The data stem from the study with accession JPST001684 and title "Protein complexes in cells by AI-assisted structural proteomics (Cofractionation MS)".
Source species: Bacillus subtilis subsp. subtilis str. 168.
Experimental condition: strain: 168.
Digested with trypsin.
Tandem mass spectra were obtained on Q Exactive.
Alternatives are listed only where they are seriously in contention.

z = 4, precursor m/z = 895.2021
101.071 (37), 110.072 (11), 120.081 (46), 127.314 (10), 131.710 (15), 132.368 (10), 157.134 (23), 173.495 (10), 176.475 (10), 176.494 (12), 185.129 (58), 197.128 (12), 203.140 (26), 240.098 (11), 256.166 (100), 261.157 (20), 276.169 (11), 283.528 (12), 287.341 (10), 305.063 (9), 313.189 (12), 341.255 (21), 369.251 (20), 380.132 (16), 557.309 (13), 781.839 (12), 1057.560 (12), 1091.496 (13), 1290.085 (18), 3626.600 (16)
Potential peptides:
1. LAALMGLPVTYVFTHDSIAVGEDGPTHEPVEQLA (possible)
Fragment ions:
203.140,y2
185.129,b2
256.166,b3
369.251,b4
557.309,b6
313.189,y3-H2O
157.134,a2
341.255,a4
197.128,PV internal
101.071,Imm-Q
110.072,Imm-H
120.081,Imm-F